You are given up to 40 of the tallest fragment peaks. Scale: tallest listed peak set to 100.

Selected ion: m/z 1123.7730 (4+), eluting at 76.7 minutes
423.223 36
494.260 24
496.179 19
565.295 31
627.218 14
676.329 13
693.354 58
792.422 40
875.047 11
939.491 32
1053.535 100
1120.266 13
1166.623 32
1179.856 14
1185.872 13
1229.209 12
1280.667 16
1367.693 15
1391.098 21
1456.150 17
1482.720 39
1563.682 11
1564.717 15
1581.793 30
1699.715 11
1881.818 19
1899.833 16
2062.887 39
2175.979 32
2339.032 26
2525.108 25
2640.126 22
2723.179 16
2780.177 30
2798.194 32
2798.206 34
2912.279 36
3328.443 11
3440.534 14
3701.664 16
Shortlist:
1. DNHEMVEGVHDGEIHSLYLYGEDTGIVDSNINFVQAAFEK (possible)
2. DNHEMVEGIHDGEVHSLYLYGEDTGIVDSNINFVQAAFEK (possible)
Peak annotations for the first candidate:
423.223 36 y3+
494.260 24 y4+
496.179 19 b4+
565.295 31 y5+
627.218 14 b5+
676.329 13 y6-NH3+
693.354 58 y6+
792.422 40 y7+
875.047 11 ?
939.491 32 y8+
1053.535 100 y9+
1120.266 13 ?
1166.623 32 y10+
1179.856 14 ?
1185.872 13 ?
1229.209 12 ?
1280.667 16 y11+
1367.693 15 y12+
1391.098 21 b25-NH3++
1456.150 17 b26++
1482.720 39 y13+
1563.682 11 ?
1564.717 15 ?
1581.793 30 y14+
1699.715 11 b15+
1881.818 19 b17-H2O+
1899.833 16 b17+
2062.887 39 b18+
2175.979 32 b19+
2339.032 26 b20+
2525.108 25 b22+
2640.126 22 b23+
2723.179 16 b24-H2O+
2780.177 30 b25-H2O+
2798.194 32 ?
2798.206 34 b25+
2912.279 36 ?
3328.443 11 ?
3440.534 14 ?
3701.664 16 ?

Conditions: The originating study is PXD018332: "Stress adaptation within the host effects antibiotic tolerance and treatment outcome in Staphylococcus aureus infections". The analysed material came from Staphylococcus aureus. Experimental condition: extract: insoluble protein fraction, trypsin digest. Proteolytic enzyme: trypsin. Instrument used: Q Exactive.